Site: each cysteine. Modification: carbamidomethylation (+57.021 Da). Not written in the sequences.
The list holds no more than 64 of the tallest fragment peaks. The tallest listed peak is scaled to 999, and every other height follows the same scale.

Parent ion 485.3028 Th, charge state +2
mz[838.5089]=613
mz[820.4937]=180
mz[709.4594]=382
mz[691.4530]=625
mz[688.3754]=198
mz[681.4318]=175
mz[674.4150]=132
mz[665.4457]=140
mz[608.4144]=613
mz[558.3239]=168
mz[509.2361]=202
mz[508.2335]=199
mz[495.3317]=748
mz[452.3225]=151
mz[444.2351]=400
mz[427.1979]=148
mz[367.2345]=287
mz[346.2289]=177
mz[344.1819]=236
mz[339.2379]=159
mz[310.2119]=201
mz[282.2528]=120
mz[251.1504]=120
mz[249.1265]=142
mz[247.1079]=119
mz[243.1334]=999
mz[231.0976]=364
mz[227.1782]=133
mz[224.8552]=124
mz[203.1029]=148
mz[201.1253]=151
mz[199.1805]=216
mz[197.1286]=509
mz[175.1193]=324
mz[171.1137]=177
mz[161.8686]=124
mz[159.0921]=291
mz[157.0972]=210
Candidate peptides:
* KGPVILTEL: probable
Modified residues: none
Chemical formula: C45H80N10O13
Precursor error: +0.4 ppm
Backbone bonds with an ion: 4 of 8
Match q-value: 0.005
Protein match: Methionine aminopeptidase (map, O66489)
Location: 250-258
Taxon: Aquifex aeolicus
Peak labels:
mz[838.5089]=613 b8
mz[820.4937]=180 b8-18
mz[709.4594]=382 b7
mz[691.4530]=625 b7-18
mz[688.3754]=198 unknown
mz[681.4318]=175 unknown
mz[674.4150]=132 unknown
mz[665.4457]=140 unknown
mz[608.4144]=613 b6
mz[558.3239]=168 unknown
mz[509.2361]=202 unknown
mz[508.2335]=199 unknown
mz[495.3317]=748 b5
mz[452.3225]=151 unknown
mz[444.2351]=400 unknown
mz[427.1979]=148 unknown
mz[367.2345]=287 internal-GPVI
mz[346.2289]=177 b7-18^2
mz[344.1819]=236 y3-18
mz[339.2379]=159 unknown
mz[310.2119]=201 internal-PVI
mz[282.2528]=120 unknown
mz[251.1504]=120 unknown
mz[249.1265]=142 unknown
mz[247.1079]=119 unknown
mz[243.1334]=999 y2-18
mz[231.0976]=364 internal-TE
mz[227.1782]=133 unknown
mz[224.8552]=124 unknown
mz[203.1029]=148 internal-TE-28
mz[201.1253]=151 unknown
mz[199.1805]=216 unknown
mz[197.1286]=509 internal-PV
mz[175.1193]=324 unknown
mz[171.1137]=177 unknown
mz[161.8686]=124 unknown
mz[159.0921]=291 unknown
mz[157.0972]=210 unknown

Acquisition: The sample derives from Aquifex aeolicus. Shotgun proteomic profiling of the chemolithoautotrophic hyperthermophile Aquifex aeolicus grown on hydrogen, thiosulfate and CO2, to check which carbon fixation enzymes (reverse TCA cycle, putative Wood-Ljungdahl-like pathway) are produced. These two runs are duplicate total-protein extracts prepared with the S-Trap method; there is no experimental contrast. Conditions of this sample: strain: VF5; material: cells; medium: SME mineral medium with H2/CO2 and thiosulfate; time: late exponential phase; extract: soluble fraction. The proteins had been digested by trypsin. Precursors were fragmented using HCD; instrument: Q Exactive.